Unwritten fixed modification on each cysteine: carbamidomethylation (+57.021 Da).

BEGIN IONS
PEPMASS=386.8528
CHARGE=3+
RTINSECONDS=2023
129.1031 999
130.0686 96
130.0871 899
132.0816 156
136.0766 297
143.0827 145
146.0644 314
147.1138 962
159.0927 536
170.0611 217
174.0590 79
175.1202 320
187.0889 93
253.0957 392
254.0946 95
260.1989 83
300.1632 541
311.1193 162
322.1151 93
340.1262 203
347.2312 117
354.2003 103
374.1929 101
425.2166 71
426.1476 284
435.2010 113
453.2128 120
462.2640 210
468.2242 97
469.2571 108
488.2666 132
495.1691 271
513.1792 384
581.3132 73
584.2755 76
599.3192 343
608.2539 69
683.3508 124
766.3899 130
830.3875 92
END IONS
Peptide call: AAWM[+15.9949]VDHGQK [very high]
Calculated monoisotopic mass: 1157.5288 Da | Precursor error: +6.7 ppm | Matched intensity: 41% | Bond coverage: 5 of 9 | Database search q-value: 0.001 | Neutral mass: 1157.537 Da | Order taken from the database: V5-D6, H7-Q9
Annotated peaks: 129.1031 y(1)-H2O; 130.0871 y(1)-NH3; 143.0827 b(2); 147.1138 y(1); 159.0927 Imm-W; 469.2571 y(4); 683.3508 y(6); 766.3899 y(7)-CH4SO; 830.3875 y(7)

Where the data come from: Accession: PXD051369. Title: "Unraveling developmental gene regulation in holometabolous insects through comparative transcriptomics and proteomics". Sample: Bombyx mori. The sample: material: whole animal; time: egg, freshly laid (white); stage: egg. The proteins underwent trypsin digestion. Which instrument and fragmentation? Orbitrap Exploris 480 and HCD.